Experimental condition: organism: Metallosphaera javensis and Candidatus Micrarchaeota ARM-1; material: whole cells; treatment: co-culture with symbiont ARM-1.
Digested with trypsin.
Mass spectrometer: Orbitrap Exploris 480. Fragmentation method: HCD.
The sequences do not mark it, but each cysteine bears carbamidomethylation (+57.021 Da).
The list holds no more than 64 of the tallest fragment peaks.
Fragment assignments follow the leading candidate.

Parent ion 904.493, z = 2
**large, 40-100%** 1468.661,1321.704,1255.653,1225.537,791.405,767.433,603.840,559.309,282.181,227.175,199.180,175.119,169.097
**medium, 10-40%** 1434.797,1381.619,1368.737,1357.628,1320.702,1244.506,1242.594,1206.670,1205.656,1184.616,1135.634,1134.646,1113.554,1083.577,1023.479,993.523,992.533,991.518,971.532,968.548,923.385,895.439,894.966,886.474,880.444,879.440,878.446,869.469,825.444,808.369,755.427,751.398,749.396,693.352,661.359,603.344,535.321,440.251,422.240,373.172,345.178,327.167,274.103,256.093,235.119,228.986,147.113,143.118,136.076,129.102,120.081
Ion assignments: 147.113 y_1 | 559.309 y_5 | 755.427 y_7 | 869.469 y_8 | 968.548 y_9 | 1083.577 y_10 | 1184.616 y_11 | 1255.653 y_12 | 1368.737 y_13 | 327.167 b_4 | 440.251 b_5 | 129.102 y_1-H2O | 422.240 b_5-H2O | 535.321 b_6-H2O | 282.181 internal PAL
Top hit: GTPALIATDVNPVPDTVK
Conf.: very strong
Close rivals: n/a
Chemical formula: C80H134N20O27 | Monoisotopic mass: 1806.9727 Da | Intensity explained: 28% | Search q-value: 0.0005 | Neutral mass: 1806.971 Da | Order not fixed by the main ion series: G1-A4, P12-V13, P14-V17